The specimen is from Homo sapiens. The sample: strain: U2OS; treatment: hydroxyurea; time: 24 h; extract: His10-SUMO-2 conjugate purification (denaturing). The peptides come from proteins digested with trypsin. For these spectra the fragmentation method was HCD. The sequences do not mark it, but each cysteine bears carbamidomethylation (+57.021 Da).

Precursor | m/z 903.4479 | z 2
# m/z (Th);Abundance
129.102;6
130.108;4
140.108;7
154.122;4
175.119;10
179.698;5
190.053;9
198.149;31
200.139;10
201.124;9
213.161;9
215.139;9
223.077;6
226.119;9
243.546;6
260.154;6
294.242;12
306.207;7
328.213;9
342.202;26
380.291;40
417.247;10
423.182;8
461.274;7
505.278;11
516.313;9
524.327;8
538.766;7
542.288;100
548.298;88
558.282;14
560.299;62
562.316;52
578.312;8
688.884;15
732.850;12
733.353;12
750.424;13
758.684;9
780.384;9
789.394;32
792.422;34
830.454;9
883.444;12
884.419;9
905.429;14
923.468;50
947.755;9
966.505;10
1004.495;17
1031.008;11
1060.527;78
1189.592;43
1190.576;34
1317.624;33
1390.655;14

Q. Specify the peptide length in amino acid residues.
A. Residue count: 14.

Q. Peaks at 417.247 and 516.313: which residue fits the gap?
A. The observed gap, 99.066, agrees with the residue mass of valine (V), 99.068.

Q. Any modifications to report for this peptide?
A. No, none to report.

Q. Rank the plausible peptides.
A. LDLFQEHMFEVLER
Certainty: confident, 99%

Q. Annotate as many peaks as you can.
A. 175.12 -> y1 +R; 417.25 -> y3 +LE; 516.31 -> y4 +V; 792.42 -> y6 +FE; 923.47 -> y7 +M; 1060.53 -> y8 +H; 1317.62 -> y10 +QE; 732.85 -> y11^2 +F; 789.39 -> y12^2 +L; 342.20 -> b3 +LDL; 780.38 -> y12-H2O^2; 201.12 -> a2; 733.35 -> y11^2 M+1

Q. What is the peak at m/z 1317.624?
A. m/z 1317.624 represents y10, namely the last 10 residues (QEHMFEVLER), charge 1+.

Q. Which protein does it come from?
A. Protein polybromo-1 (PBRM1, Q86U86), residues 837 to 850.